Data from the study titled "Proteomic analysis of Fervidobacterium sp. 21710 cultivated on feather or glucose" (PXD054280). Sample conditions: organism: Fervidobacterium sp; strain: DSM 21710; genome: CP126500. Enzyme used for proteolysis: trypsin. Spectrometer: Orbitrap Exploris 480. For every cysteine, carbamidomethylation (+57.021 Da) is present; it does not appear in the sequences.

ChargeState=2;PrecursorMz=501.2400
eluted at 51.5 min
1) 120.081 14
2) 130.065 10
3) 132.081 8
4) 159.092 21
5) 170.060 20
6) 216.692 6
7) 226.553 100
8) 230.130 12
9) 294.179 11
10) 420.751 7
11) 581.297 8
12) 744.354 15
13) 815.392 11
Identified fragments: y2 (294.179); y5 (581.297); y6 (744.354); y7 (815.392); a2 (230.130); F immonium (120.081); W immonium (159.092)
Best candidate: WAYTGEFK
Estimated confidence: confident
Calculated monoisotopic mass: 1000.4654 Da
Explained intensity: 38%
Source protein: BMP family ABC transporter substrate-binding protein (A4H02_06725, A0A1E3G1W7)
Precursor neutral mass: 1000.465 Da
Order taken from the database: T4-E6, F7-K8